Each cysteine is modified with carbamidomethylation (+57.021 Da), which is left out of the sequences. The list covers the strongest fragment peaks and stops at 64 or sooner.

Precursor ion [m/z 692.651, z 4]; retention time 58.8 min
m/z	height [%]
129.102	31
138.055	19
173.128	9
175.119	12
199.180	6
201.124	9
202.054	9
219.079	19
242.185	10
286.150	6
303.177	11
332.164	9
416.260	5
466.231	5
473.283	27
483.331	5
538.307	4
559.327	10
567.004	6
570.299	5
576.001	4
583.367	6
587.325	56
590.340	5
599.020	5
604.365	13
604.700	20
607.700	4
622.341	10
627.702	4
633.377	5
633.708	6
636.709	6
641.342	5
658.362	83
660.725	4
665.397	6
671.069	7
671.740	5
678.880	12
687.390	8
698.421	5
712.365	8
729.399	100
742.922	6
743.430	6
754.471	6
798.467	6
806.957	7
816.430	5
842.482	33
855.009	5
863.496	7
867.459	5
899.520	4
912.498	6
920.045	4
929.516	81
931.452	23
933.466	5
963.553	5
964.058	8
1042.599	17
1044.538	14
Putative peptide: AM(+15.99)LKVQEDIKALKQLLSLAANGIQR, probability 0.99
PTMs: oxidation on M2 | Calculated monoisotopic mass: 2766.5790 Da | Bond coverage: 22 of 24 | Source protein: Nucleoporin p58/p45 (NUP58, Q9BVL2) | Location: 279-303 | Taxon: Homo sapiens | Precursor neutral mass: 2766.575 Da | Residues whose order the peaks leave open: K4-V5, K10-A11
Annotation: y7 at 729.399; y6 at 658.362; y9 at 929.516; y5 at 587.325; y8 at 842.482; y4 at 473.283; b8 at 931.452; b2 at 219.079; y10 at 1042.599; b9 at 1044.538; b12^2 at 678.880; y1 at 175.119; y2 at 303.177; b11^2 at 622.341; LK internal at 242.185; b5 at 559.327; LS-CO internal at 173.128; b3 at 332.164; LS internal at 201.124; b17^2+i at 964.058; b6 at 687.390; b15^2 at 863.496; b14^2 at 806.957; y2-NH3 at 286.150; b13^2+i at 743.430; b13^2 at 742.922; y5-NH3 at 570.299; y6-NH3 at 641.342; b17^2 at 963.553; b8^2 at 466.231; y3 at 416.260; b8-CH4SO at 867.459; b7 at 816.430; LKQL internal at 483.331; b16^2 at 920.045; b15^3 at 576.001; b14^3 at 538.307; y24^3 at 899.520

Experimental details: Organism of origin: Homo sapiens. Digested with trypsin. Tandem mass spectra were obtained by HCD.